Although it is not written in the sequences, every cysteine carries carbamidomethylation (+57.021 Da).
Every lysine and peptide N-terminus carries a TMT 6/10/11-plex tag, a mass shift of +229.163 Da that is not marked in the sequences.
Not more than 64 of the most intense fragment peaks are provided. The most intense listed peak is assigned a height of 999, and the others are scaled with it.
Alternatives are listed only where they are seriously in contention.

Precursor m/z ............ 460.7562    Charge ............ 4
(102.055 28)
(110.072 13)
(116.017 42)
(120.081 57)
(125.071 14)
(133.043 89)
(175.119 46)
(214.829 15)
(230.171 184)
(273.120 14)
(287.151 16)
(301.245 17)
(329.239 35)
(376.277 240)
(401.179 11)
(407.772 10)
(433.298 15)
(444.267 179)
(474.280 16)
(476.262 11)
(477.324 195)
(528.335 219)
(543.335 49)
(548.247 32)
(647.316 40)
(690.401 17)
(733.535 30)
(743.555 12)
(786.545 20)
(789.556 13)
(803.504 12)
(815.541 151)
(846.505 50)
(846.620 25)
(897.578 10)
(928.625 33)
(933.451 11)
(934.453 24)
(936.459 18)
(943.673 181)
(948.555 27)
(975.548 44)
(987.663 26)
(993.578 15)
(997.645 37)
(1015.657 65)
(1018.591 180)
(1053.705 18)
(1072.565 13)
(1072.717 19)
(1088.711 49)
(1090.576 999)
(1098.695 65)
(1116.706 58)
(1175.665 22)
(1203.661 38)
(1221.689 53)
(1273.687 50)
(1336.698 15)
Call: VDVFREDLCTK 99%
PTMs: only the fixed ones
Formula: C75[13C]8H136N18[15N]2O24S
Theoretical neutral mass: 1838.9966 Da
Intensity explained: 58%
Cleavages seen: 10 of 10
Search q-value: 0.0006
Protein: Proteasome activator complex subunit 1 (PSME1, Q06323)
Location: 14-24
Organism: Homo sapiens
Observed mass: 1838.996 Da
Order taken from the database: none
Fragment matches:
- 102.06: imm(E)
- 120.08: imm(F)
- 133.04: imm(C(cam))
- 230.17: intact tag
- 301.25: a1
- 329.24: b1
- 376.28: y1
- 401.18: int RED
- 444.27: b2
- 477.32: y2
- 543.34: b3
- 548.25: int FRED
- 690.40: b4
- 846.51: b5
- 975.55: b6
- 1072.57: b7-H2O
- 1090.58: b7
- 1175.67: a8
- 1203.66: b8

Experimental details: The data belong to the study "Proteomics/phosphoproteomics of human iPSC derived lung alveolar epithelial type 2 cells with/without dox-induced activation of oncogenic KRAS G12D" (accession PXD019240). The sample material stems from Homo sapiens. Sample conditions: strain: iPSC line with NKX2-1 GFP and SFTPC tdTomato reporters; material: iPSC-derived alveolar epithelial type 2 cells; genotype: doxycycline-inducible KRAS G12D in AAVS1; extract: whole proteome; tmt mix: doxycycline vs vehicle. Digested with trypsin. Note that the instrument was Q Exactive HF-X. Charge deconvolution was applied to those fragments whose charge was readable.